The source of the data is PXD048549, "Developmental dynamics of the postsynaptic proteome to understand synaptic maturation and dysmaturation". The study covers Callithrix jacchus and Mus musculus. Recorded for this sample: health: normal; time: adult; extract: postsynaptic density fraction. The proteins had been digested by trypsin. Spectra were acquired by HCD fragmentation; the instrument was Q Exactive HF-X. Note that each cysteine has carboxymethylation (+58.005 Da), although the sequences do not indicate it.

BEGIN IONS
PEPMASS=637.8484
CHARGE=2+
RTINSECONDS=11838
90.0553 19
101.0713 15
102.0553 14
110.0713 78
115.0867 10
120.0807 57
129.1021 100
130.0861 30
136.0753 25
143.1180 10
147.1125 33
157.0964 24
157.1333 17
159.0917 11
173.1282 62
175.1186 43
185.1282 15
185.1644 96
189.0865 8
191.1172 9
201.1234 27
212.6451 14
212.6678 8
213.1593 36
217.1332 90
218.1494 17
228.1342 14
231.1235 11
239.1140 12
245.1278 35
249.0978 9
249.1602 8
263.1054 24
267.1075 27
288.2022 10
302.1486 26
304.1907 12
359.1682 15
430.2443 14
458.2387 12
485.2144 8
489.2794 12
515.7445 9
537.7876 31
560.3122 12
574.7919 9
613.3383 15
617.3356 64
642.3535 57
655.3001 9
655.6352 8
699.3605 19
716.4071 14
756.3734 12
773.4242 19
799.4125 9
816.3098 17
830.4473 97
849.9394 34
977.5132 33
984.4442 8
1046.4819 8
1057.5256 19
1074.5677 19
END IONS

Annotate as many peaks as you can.
175.1186 y1 +R, 489.2794 y5, 560.3122 y6 +A, 617.3356 y7 +G, 716.4071 y8 +V, 773.4242 y9 +G, 830.4473 y10 +G, 977.5132 y11 +F, 1074.5677 y12 +P, 537.7876 y12++, 201.1234 b2 +SL, 173.1282 a2, 228.1342 int VGA, 302.1486 int PFG, 359.1682 int PFGG, 458.2387 int PFGGV, 120.0807 immonium F

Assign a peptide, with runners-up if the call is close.
SLPFGGVGASGIGR
Est. probability: 0.99
Alternatives: none

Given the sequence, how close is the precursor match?
The calculated m/z is 637.8462, so the error is +3.4 ppm.

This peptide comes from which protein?
Aldehyde dehydrogenase (ALDH3B1, U3F035, Callithrix jacchus), residues 399 to 412.

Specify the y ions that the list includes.
y1, y5, y6, y7, y8, y9, y10, y11 and y12.

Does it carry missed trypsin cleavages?
None.